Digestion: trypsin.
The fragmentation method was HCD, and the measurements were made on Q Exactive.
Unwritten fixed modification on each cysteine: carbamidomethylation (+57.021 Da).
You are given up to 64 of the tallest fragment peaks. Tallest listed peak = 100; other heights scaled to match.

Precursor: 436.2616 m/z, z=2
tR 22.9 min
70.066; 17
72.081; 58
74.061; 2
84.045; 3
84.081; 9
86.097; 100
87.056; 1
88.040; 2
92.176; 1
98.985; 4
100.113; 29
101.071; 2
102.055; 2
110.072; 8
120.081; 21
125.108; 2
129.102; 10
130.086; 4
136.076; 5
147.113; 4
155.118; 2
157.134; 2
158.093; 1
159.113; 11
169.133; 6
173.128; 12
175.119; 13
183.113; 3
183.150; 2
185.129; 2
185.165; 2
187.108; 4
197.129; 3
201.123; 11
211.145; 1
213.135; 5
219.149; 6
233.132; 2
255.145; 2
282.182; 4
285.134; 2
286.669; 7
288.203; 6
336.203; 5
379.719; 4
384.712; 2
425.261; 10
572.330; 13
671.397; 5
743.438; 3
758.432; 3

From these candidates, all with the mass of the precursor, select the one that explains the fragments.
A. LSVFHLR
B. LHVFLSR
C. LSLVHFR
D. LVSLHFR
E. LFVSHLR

Candidate A, LSVFHLR.

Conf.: 0.99
Fragment annotation: 175.119 -> y1, 288.203 -> y2, 425.261 -> y3, 572.330 -> y4, 286.669 -> y4++, 671.397 -> y5, 336.203 -> y5++, 758.432 -> y6, 379.719 -> y6++, 201.123 -> b2, 158.093 -> y1-NH3, 183.113 -> b2-H2O, 282.182 -> b3-H2O, 173.128 -> a2, 159.113 -> internal SV-CO, 187.108 -> internal SV, 285.134 -> internal FH, 72.081 -> immonium V, 86.097 -> immonium L/I, 110.072 -> immonium H, 120.081 -> immonium F